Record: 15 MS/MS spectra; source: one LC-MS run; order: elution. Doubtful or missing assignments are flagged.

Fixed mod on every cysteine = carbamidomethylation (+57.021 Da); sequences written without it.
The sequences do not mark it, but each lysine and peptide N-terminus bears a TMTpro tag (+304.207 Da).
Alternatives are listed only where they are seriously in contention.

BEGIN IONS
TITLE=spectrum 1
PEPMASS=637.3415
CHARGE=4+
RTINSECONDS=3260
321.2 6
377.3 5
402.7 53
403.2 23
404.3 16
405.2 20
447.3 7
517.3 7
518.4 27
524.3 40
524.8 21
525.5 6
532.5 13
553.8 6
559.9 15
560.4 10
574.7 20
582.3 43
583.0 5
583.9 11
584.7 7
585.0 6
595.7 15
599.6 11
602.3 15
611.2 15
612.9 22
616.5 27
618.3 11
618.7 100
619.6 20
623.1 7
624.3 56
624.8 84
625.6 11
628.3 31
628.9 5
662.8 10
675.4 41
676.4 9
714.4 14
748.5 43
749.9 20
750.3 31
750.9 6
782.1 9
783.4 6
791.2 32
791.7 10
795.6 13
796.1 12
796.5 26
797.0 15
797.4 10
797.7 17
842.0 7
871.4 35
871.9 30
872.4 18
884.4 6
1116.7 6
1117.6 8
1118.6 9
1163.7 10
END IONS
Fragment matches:
m/z 402.7: y7^2+
m/z 524.3: y9^2+
m/z 582.3: y10^2+
m/z 714.4: y13^2+
m/z 595.7: y16^3+
m/z 624.8: y17^3+
m/z 662.8: y18^3+
m/z 447.3: b2
m/z 560.4: b3
m/z 675.4: b4
m/z 1118.6: b8
m/z 559.9: b8^2+
m/z 750.3: b12^2+
m/z 871.4: b14^2+
m/z 791.2: b20^3+
m/z 783.4: y14-H2O^2+
m/z 532.5: a3
m/z 676.4: b4 M+1
Candidates: {"AALDSLSRPPADQDGYRGPVR as its M+1 isotope": "99%"}

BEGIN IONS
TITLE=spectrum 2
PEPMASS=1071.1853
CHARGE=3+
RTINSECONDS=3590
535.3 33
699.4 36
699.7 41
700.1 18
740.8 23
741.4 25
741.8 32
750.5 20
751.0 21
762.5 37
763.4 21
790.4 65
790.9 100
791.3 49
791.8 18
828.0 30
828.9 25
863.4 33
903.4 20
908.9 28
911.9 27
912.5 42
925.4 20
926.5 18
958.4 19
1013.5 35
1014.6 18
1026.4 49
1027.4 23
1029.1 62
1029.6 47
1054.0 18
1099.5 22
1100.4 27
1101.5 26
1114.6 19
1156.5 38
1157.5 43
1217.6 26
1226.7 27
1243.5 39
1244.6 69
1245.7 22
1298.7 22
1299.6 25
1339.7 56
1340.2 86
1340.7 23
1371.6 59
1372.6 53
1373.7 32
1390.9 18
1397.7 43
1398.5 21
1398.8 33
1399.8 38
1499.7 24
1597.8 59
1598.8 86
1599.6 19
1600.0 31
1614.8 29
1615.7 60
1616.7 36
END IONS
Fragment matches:
m/z 535.3: y5
m/z 762.5: y7
m/z 925.4: y8
m/z 1099.5: y10
m/z 1156.5: y11
m/z 1243.5: y12
m/z 1371.6: y13
m/z 1614.8: y16
m/z 863.4: b6
m/z 1026.4: b7
m/z 1298.7: b10
m/z 1397.7: b11
m/z 1597.8: b13
m/z 828.0: b14^2+
m/z 1100.4: b20^2+
m/z 1339.7: b24^2+
m/z 911.9: b16-H2O^2+
m/z 763.4: y7 M+1
m/z 1027.4: b7 M+1
m/z 1372.6: y13 M+1
Candidates: {"GTGNTQYSGQVTVGSVQSGSSYNLTDSGR": "90%"}

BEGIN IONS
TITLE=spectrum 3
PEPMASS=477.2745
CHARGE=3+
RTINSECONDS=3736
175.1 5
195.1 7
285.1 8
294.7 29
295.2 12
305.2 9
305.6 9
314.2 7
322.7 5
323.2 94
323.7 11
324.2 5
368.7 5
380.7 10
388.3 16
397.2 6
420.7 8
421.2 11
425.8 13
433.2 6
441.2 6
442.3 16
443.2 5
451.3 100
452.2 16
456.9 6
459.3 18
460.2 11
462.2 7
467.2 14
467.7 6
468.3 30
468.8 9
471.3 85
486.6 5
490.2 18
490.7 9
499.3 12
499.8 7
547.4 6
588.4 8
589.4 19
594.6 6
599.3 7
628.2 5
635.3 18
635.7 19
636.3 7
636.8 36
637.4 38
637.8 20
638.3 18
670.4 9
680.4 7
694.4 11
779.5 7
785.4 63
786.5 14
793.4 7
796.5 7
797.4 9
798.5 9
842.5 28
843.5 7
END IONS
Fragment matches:
m/z 451.3: y1
m/z 637.4: y3
m/z 694.4: y4
m/z 421.2: y5^2+
m/z 589.4: b2
m/z 295.2: b2^2+
m/z 368.7: b3^2+
m/z 793.4: b4
m/z 397.2: b4^2+
m/z 425.8: b5^2+
m/z 490.7: b6^2+
m/z 388.3: b4-H2O^2+
m/z 471.3: precursor-H2O^3+
Candidates: {"FHFGGEK": "99%"}

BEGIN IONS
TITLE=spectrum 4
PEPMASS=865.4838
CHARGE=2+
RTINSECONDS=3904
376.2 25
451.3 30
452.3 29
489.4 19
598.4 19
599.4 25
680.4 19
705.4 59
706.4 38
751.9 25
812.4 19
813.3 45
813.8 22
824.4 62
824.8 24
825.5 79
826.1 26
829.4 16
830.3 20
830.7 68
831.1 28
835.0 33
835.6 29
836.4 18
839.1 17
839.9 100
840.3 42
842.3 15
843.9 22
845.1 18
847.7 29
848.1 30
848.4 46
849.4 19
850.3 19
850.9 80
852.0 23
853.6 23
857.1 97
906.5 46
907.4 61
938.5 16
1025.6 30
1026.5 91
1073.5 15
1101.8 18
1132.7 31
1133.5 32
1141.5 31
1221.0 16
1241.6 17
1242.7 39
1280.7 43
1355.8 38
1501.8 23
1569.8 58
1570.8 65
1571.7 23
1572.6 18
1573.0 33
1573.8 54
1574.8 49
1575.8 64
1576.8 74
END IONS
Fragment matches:
m/z 451.3: y1
m/z 598.4: y2
m/z 824.4: y4
m/z 938.5: y5
m/z 1025.6: y6
m/z 1241.6: y8
m/z 376.2: b1
m/z 489.4: b2
m/z 705.4: b4
m/z 906.5: b6
m/z 1132.7: b8
Candidates: {"ALTDSNPEFK": "90%"}

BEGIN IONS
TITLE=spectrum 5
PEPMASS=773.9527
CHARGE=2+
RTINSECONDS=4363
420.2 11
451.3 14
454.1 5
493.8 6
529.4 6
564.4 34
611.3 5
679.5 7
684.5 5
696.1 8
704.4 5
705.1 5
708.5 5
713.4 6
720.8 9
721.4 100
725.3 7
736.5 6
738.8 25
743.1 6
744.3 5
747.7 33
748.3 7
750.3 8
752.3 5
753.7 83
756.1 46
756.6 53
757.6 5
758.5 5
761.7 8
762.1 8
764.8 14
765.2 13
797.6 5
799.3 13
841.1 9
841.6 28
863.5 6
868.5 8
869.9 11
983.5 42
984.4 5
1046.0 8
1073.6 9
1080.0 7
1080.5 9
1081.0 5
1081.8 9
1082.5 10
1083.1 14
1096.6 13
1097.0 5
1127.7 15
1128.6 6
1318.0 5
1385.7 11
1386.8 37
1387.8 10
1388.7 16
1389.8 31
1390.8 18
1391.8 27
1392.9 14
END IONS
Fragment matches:
m/z 451.3: y1
m/z 564.4: y2
m/z 679.5: y3
m/z 863.5: y5
m/z 1127.7: y7
m/z 420.2: b1
m/z 797.6: b4
m/z 868.5: b5
m/z 983.5: b6
m/z 1096.6: b7
m/z 764.8: precursor-H2O^2+
m/z 984.4: b6 M+1
m/z 1128.6: y7 M+1
Candidates: {"DTYLADIK": "99%"}

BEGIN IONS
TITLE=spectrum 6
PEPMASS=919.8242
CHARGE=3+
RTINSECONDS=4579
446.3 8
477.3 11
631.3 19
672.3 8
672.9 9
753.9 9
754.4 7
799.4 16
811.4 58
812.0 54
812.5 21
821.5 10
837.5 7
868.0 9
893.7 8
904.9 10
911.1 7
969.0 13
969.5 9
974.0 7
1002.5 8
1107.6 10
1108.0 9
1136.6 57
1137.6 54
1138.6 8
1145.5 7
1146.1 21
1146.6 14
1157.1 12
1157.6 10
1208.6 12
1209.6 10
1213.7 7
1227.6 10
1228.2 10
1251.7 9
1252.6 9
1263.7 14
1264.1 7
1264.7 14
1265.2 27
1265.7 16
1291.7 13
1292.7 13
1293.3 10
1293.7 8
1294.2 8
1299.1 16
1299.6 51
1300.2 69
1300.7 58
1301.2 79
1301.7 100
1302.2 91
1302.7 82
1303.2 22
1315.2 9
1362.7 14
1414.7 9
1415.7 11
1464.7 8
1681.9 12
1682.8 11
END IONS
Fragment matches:
m/z 446.3: y4
m/z 821.5: y7
m/z 1136.6: y10
m/z 1251.7: y11
m/z 1414.7: y12
m/z 974.0: y14^2+
m/z 1146.1: y18^2+
m/z 672.3: b7^2+
m/z 753.9: b8^2+
m/z 811.4: b9^2+
m/z 904.9: b11^2+
m/z 969.0: b12^2+
m/z 1107.6: b14^2+
Candidates: {"YGGTEVKYN[Deamidated]GEEYLVLSAR": "98%"}

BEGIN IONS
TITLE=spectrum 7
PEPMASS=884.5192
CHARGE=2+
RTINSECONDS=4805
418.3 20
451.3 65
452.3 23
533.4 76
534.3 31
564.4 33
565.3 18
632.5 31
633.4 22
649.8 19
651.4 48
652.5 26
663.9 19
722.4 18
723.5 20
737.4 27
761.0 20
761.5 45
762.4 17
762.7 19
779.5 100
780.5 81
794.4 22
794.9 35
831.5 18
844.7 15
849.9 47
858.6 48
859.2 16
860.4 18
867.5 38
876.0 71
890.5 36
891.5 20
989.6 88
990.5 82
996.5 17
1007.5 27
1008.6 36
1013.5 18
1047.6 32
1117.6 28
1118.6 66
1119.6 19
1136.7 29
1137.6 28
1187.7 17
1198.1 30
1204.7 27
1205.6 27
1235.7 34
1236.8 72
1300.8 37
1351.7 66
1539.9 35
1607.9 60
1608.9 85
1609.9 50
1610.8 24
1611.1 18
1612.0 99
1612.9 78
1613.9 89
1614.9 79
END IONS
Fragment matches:
m/z 451.3: y1
m/z 564.4: y2
m/z 651.4: y3
m/z 722.4: y4
m/z 779.5: y5
m/z 1007.5: y7
m/z 1136.7: y8
m/z 1235.7: y9
m/z 418.3: b1
m/z 533.4: b2
m/z 632.5: b3
m/z 761.5: b4
m/z 890.5: b5
m/z 989.6: b6
m/z 1117.6: b8
m/z 1204.7: b9
m/z 876.0: precursor-H2O^2+
m/z 452.3: y1 M+1
m/z 534.3: b2 M+1
m/z 652.5: y3 M+1
m/z 762.4: b4 M+1
m/z 891.5: b5 M+1
Candidates: {"LDVEEVGASLK": "99%"}

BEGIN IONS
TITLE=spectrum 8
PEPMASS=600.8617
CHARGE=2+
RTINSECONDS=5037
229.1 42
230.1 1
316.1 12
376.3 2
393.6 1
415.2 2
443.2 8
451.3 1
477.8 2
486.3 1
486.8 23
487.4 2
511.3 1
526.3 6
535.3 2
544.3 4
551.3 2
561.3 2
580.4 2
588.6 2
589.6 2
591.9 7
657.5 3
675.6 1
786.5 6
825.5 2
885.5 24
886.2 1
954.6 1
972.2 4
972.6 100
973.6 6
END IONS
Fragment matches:
m/z 229.1: y2
m/z 316.1: y3
m/z 825.5: y8
m/z 376.3: b1
m/z 786.5: b5
m/z 885.5: b6
m/z 972.6: b7
m/z 954.6: b7-H2O
m/z 591.9: precursor-H2O^2+
m/z 973.6: b7 M+1
Candidates: {"APALEVSPL": "99%"}

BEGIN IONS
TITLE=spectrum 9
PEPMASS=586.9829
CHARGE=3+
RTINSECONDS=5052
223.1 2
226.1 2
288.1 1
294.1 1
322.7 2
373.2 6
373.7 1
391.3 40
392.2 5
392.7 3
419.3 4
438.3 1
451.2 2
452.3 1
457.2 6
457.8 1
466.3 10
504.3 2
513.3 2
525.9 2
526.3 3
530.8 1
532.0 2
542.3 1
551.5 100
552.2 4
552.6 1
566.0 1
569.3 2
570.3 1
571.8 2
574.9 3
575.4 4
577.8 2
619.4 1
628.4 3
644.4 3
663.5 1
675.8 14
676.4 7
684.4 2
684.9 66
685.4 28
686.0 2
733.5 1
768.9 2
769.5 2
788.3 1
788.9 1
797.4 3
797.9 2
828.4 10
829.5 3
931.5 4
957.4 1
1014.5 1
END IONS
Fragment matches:
m/z 504.3: y5
m/z 828.4: y8
m/z 419.3: b1
m/z 644.4: b3
m/z 931.5: b6
m/z 466.3: b6^2+
m/z 628.4: b9^2+
m/z 684.9: b10^2+
m/z 797.4: b13^2+
m/z 675.8: b10-H2O^2+
m/z 391.3: y4 or a1
m/z 829.5: y8 M+1
Candidates: {"NPQTGEPINIPAGF": "90%"}

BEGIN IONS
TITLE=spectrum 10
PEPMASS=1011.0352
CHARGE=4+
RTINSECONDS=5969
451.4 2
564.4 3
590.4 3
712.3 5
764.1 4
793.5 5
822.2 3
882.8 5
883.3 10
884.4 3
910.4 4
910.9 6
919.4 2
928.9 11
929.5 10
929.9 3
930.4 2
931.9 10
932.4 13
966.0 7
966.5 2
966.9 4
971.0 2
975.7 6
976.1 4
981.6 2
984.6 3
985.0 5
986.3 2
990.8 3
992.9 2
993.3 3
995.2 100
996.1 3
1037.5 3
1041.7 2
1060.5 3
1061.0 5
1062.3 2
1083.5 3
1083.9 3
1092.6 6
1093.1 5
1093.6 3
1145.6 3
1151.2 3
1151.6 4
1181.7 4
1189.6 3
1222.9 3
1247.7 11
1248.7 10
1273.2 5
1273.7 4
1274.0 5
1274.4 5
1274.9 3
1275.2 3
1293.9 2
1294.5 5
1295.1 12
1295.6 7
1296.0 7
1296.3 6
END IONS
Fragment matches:
m/z 793.5: y7
m/z 1037.5: y9
m/z 1247.7: y11
m/z 1092.6: y16^2+
m/z 590.4: b3
m/z 919.4: b6
m/z 1145.6: b8
m/z 928.9: b14^2+
m/z 931.9: b19^3+
m/z 1248.7: y11 M+1
Candidates: {"AVDESIPEPERDVDKPFLM[Oxidation]PIEDVFTITGR as its M+1 isotope": "80%"}

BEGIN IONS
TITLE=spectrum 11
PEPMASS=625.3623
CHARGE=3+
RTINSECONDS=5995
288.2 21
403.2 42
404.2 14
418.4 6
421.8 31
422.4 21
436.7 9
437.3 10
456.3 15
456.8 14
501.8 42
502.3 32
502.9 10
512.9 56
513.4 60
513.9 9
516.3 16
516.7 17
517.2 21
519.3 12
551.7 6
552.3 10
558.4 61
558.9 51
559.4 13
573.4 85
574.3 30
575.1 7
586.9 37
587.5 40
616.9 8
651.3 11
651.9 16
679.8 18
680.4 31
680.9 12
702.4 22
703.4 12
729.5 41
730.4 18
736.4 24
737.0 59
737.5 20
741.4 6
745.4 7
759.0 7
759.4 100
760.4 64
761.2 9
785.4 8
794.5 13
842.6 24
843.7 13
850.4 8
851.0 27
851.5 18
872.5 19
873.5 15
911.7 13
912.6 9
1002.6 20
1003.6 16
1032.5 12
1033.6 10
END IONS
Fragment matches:
m/z 288.2: y2
m/z 403.2: y3
m/z 516.3: y4
m/z 702.4: y6
m/z 759.4: y7
m/z 872.5: y8
m/z 436.7: y8^2+
m/z 1032.5: y9
m/z 517.2: y9^2+
m/z 418.4: b1
m/z 519.3: b2
m/z 729.5: b4
m/z 842.6: b5
m/z 1002.6: b6
m/z 558.4: b7^2+
m/z 586.9: b8^2+
m/z 651.3: b9^2+
m/z 680.4: b10^2+
m/z 736.4: b11^2+
m/z 851.0: b13^2+
m/z 741.4: y7-H2O
m/z 573.4: y5 or y10^2+
m/z 404.2: y3 M+1
m/z 703.4: y6 M+1
m/z 730.4: b4 M+1
m/z 760.4: y7 M+1
m/z 843.7: b5 M+1
m/z 1003.6: b6 M+1
m/z 1033.6: y9 M+1
Candidates: {"LTPILCIGEGLDIR": "99%"}

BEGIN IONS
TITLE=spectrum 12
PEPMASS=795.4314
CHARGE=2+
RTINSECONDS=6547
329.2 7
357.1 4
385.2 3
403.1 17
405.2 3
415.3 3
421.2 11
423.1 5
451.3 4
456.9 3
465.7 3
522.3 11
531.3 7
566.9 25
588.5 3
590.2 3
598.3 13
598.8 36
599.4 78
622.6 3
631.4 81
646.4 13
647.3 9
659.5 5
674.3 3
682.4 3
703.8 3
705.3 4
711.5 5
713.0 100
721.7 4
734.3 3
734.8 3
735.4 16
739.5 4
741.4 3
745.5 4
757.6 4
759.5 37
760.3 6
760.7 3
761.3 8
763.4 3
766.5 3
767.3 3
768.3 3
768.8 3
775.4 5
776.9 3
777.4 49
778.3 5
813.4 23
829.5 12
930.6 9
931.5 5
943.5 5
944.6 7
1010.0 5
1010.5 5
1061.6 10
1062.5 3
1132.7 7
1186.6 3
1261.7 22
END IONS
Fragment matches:
m/z 329.2: y2
m/z 761.3: y6
m/z 1186.6: y11
m/z 588.5: b3
m/z 659.5: b4
m/z 829.5: b6
m/z 930.6: b7
m/z 1061.6: b8
m/z 1132.7: b9
m/z 1261.7: b10
m/z 631.4: a4
m/z 1062.5: b8 M+1
Candidates: {"VALAGLTMAEYF": "90%"}

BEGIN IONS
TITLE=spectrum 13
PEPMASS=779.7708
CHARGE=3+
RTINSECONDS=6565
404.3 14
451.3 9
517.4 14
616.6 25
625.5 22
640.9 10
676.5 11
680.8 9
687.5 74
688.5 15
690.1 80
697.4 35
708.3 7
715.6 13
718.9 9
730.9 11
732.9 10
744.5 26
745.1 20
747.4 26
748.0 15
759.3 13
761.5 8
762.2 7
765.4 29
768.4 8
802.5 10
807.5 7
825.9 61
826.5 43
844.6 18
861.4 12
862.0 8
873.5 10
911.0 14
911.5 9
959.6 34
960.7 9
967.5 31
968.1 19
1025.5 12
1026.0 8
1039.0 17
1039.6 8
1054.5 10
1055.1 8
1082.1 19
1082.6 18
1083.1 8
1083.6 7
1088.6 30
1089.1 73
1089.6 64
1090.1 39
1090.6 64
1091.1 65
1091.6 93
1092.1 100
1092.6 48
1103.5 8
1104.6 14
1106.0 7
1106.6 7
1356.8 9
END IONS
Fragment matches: nothing assigned
Candidates: not identified

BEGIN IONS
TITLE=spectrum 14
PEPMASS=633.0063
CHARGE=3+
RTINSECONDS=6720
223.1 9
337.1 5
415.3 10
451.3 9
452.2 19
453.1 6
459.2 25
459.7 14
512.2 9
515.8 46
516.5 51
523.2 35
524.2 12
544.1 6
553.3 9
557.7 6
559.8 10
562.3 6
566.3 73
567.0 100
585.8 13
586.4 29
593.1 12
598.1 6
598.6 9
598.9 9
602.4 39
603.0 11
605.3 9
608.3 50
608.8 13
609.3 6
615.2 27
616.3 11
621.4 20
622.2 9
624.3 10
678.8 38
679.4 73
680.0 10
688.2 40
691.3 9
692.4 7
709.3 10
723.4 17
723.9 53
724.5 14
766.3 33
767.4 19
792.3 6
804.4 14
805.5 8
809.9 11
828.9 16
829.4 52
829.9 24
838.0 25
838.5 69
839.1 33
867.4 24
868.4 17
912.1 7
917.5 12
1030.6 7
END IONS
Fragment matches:
m/z 223.1: y2
m/z 337.1: y4
m/z 452.2: y5
m/z 523.2: y6
m/z 709.3: y8
m/z 766.3: y9
m/z 867.4: y10
m/z 804.4: b4
m/z 917.5: b5
m/z 1030.6: b6
m/z 688.2: b10^2+
m/z 723.9: b11^2+
m/z 809.9: b13^2+
m/z 838.0: b14^2+
m/z 585.8: b8-H2O^2+
m/z 453.1: y5 M+1
m/z 524.2: y6 M+1
m/z 767.4: y9 M+1
m/z 805.5: b4 M+1
m/z 868.4: y10 M+1
Candidates: {"LAWELLTGSVADGGFG": "90%"}

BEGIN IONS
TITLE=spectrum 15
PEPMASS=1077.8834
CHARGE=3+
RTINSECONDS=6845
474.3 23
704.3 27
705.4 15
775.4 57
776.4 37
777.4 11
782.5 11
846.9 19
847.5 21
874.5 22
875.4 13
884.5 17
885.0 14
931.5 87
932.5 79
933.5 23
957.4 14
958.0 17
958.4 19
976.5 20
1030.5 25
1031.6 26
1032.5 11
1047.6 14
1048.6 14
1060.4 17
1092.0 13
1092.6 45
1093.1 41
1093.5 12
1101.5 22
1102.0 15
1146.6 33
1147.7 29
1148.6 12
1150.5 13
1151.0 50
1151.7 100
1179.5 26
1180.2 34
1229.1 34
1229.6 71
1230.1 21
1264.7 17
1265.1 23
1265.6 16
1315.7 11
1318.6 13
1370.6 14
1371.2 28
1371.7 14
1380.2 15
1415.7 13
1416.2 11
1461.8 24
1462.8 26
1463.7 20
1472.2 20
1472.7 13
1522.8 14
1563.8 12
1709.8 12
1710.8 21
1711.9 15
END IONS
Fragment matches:
m/z 474.3: y4
m/z 704.3: y6
m/z 775.4: y7
m/z 874.5: y8
m/z 931.5: y9
m/z 1030.5: y10
m/z 1101.5: y11
m/z 1092.6: y21^2+
m/z 1048.6: b7
m/z 1462.8: b11
m/z 1563.8: b12
m/z 1710.8: b13
m/z 884.5: b14^2+
m/z 958.4: b15^2+
m/z 1102.0: b18^2+
m/z 1151.0: b19^2+
m/z 1179.5: b20^2+
m/z 1229.6: b21^2+
m/z 1265.1: b22^2+
m/z 1315.7: b23^2+
m/z 1415.7: b25^2+
m/z 1472.2: b26^2+
m/z 1031.6: b7-NH3
m/z 705.4: y6 M+1
m/z 776.4: y7 M+1
m/z 875.4: y8 M+1
m/z 1032.5: b7-NH3 M+1
m/z 1463.7: b11 M+1
m/z 1711.9: b13 M+1
Candidates: {"TIDN[Deamidated]DIAVTDVTFGFDTAVGVATEALDR": "45%"}

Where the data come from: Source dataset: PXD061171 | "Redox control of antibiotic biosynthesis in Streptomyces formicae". The sample under study is from Streptomyces formicae. Sample conditions: material: whole-cell biomass; medium: SFM agar; time: 5 days growth. Cleavage enzyme: trypsin. Fragmentation by CID; spectra measured on Orbitrap Eclipse. Fragment m/z values are accurate only to about 0.5.